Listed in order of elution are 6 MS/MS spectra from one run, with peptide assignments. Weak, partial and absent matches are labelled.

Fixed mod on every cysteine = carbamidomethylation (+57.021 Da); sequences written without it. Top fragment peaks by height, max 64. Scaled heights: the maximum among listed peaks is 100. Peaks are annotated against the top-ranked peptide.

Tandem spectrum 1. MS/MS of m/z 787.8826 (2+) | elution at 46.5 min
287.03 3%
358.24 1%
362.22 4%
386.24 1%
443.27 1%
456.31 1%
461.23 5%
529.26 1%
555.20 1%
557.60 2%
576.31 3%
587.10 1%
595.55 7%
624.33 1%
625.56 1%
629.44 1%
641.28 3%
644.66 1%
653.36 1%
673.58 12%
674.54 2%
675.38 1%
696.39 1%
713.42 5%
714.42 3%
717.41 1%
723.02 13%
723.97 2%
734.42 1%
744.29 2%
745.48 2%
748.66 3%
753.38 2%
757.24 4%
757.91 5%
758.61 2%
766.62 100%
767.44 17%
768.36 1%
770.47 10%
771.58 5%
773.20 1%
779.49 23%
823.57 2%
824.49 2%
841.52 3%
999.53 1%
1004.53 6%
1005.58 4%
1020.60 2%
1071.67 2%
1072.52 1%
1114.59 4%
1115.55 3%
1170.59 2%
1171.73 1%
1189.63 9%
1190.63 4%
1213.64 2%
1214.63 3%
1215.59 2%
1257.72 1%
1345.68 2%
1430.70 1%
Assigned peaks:
* 362.22 = y3
* 461.23 = y4
* 576.31 = y5
* 713.42 = y6
* 841.52 = y7
* 1004.53 = y8
* 1189.63 = y10
* 595.55 = y10++
* 673.58 = y12++
* 723.02 = y13++
* 287.03 = b3
* 734.42 = b7
* 999.53 = b9
* 1213.64 = b11
* 823.57 = y7-H2O
* 1005.58 = y8 13C
* 1190.63 = y10 13C
Best match: [Carbamyl]-SVGVGQYQHDVSQK (prob. 85%)
Organism: Bacillus subtilis | Measured neutral mass: 1573.751 Da

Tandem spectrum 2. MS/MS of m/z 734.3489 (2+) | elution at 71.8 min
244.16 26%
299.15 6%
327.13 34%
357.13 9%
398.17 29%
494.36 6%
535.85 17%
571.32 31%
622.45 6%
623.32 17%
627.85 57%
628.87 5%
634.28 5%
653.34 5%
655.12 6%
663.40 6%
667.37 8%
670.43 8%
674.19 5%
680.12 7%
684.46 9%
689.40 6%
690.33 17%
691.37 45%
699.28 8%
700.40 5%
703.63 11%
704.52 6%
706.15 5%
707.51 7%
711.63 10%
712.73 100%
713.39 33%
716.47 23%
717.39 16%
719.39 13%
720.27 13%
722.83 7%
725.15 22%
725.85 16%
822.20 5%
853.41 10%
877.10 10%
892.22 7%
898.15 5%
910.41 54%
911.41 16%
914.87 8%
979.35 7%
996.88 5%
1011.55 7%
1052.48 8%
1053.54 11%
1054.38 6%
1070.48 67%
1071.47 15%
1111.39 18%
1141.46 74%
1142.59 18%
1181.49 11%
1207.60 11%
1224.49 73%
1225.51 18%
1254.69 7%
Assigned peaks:
* 244.16 = y2
* 357.13 = y3
* 494.36 = y4
* 623.32 = y5
* 853.41 = y7
* 910.41 = y8
* 1070.48 = y9
* 535.85 = y9++
* 1141.46 = y10
* 571.32 = y10++
* 1254.69 = y11
* 627.85 = y11++
* 684.46 = y12++
* 327.13 = b3
* 398.17 = b4
* 1111.39 = b10
* 1224.49 = b11
* 720.27 = y6-H2O
* 1052.48 = y9-H2O
* 299.15 = a3
* 725.15 = precursor-H2O++
* 911.41 = y8 13C
* 1071.47 = y9 13C
* 1142.59 = y10 13C
* 1225.51 = b11 13C
Best match: [Carbamyl]-GIIACGDDEHLPK (prob. 85%)
Organism: Bacillus subtilis | Measured neutral mass: 1466.683 Da

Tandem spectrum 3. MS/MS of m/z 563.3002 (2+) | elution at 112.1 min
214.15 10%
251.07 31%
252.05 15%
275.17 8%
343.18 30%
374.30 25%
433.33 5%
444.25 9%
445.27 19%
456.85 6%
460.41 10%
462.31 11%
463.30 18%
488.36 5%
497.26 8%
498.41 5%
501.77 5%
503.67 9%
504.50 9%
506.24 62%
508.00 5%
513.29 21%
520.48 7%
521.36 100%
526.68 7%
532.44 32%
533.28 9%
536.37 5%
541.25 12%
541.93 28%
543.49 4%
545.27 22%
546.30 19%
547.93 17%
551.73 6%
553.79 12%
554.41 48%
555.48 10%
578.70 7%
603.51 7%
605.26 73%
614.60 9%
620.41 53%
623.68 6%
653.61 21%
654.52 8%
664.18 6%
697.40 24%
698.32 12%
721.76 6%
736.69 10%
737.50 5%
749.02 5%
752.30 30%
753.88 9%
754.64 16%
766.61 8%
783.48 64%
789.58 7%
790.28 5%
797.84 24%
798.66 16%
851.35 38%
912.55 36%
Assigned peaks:
* 275.17 = y2
* 374.30 = y3
* 521.36 = y4
* 620.41 = y5
* 783.48 = y6
* 912.55 = y7
* 456.85 = y7++
* 513.29 = y8++
* 214.15 = b2
* 343.18 = b3
* 506.24 = b4
* 605.26 = b5
* 752.30 = b6
* 851.35 = b7
* 488.36 = b4-H2O
* 554.41 = precursor-H2O++
Best match: [Carbamyl]-GIEYVFVQK (prob. 90%)
Organism: Bacillus subtilis | Measured neutral mass: 1124.586 Da

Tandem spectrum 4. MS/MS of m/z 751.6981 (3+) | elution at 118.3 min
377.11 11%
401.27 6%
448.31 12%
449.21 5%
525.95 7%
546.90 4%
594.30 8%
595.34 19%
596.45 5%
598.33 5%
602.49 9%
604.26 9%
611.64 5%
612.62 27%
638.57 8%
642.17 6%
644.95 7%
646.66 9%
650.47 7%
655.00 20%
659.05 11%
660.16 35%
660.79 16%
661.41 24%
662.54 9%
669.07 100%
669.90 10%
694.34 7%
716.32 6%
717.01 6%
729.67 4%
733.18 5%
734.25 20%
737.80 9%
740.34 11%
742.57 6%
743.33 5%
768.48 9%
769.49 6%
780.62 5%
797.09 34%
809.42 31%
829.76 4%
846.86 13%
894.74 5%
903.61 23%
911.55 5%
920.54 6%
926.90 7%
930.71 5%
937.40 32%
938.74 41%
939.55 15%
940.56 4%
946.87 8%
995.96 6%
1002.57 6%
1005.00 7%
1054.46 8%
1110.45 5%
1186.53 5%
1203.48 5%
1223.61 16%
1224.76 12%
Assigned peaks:
* 595.34 = y5
* 694.34 = y6
* 809.42 = y7
* 937.40 = y8
* 525.95 = y9++
* 740.34 = y13++
* 797.09 = y14++
* 846.86 = y15++
* 903.61 = y16++
* 938.74 = y17++
* 377.11 = b3
* 448.31 = b4
* 1203.48 = b11
* 602.49 = b11++
* 659.05 = b12++
* 780.62 = b14++
* 911.55 = b16++
* 1054.46 = b19++
* 920.54 = y8-NH3
* 449.21 = b4 13C
* 596.45 = y5 13C
Best match: [Carbamyl]-GYLANVNGQQDIQDVYADVK (prob. 75%)
Measured neutral mass: 2252.072 Da

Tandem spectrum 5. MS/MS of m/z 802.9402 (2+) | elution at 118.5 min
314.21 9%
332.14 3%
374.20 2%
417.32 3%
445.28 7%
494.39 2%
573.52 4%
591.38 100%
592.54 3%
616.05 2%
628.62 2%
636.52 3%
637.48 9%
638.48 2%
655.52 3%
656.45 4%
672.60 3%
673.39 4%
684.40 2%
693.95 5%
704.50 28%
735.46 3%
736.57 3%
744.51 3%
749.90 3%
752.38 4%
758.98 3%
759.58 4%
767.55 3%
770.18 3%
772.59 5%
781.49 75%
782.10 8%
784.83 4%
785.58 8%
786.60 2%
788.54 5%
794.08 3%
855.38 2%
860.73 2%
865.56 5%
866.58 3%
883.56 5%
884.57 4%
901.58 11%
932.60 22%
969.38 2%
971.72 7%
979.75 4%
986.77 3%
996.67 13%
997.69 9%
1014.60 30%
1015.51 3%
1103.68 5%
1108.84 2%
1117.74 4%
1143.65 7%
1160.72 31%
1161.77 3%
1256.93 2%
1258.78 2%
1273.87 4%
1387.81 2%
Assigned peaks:
* 494.39 = y4
* 591.38 = y5
* 704.50 = y6
* 932.60 = y8
* 1103.68 = y9
* 1160.72 = y10
* 1273.87 = y11
* 637.48 = y11++
* 693.95 = y12++
* 332.14 = b3
* 445.28 = b4
* 673.39 = b6
* 901.58 = b8
* 1014.60 = b9
* 1258.78 = b11
* 1387.81 = b12
* 1143.65 = y10-NH3
* 314.21 = b3-H2O
* 655.52 = b6-H2O
* 656.45 = b6-NH3
* 883.56 = b8-H2O
* 996.67 = b9-H2O
* 417.32 = a4
* 794.08 = precursor-H2O++
* 592.54 = y5 13C
* 997.69 = b9-H2O 13C
* 1015.51 = b9 13C
* 1161.77 = y10 13C
Best match: MSLIGK[Carbamyl]EVLPFEAK (prob. 90%)
Organism: Bacillus subtilis | Measured neutral mass: 1603.866 Da

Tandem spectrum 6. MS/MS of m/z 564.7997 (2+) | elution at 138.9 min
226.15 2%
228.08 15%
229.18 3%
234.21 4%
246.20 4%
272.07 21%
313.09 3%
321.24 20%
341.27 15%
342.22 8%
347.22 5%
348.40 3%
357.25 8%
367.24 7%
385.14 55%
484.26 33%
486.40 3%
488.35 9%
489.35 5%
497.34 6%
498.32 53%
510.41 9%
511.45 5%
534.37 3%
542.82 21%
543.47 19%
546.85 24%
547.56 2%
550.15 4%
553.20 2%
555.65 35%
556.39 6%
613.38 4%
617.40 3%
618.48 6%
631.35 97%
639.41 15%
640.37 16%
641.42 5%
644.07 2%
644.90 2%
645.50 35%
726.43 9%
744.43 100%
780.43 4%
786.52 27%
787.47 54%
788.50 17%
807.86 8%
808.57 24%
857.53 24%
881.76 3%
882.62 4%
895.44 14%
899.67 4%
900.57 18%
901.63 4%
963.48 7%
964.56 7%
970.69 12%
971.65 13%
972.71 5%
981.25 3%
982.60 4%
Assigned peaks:
* 234.21 = y2
* 321.24 = y3
* 484.26 = y4
* 631.35 = y5
* 744.43 = y6
* 857.53 = y7
* 970.69 = y8
* 272.07 = b2
* 385.14 = b3
* 498.32 = b4
* 645.50 = b5
* 808.57 = b6
* 895.44 = b7
* 982.60 = b8
* 613.38 = y5-H2O
* 726.43 = y6-H2O
* 367.24 = b3-H2O
* 357.25 = a3
* 617.40 = a5
* 780.43 = a6
* 555.65 = precursor-H2O++
Best match: [Carbamyl]-DLLLFYSSK (prob. 90%)
Organism: Bacillus subtilis | Measured neutral mass: 1127.585 Da

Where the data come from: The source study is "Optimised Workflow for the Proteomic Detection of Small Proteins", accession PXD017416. The sample analysed here came from Bacillus subtilis subsp. subtilis str. 168. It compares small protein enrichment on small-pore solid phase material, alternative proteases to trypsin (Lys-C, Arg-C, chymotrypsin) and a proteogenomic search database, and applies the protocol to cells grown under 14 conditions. Sample details: strain: 168 trp+; material: cells; extract: Lys-C digest; method: LTQ Orbitrap Elite, CID. Enzyme used for proteolysis: trypsin. Fragmentation | CID. Fragment tolerance: 0.5 m/z.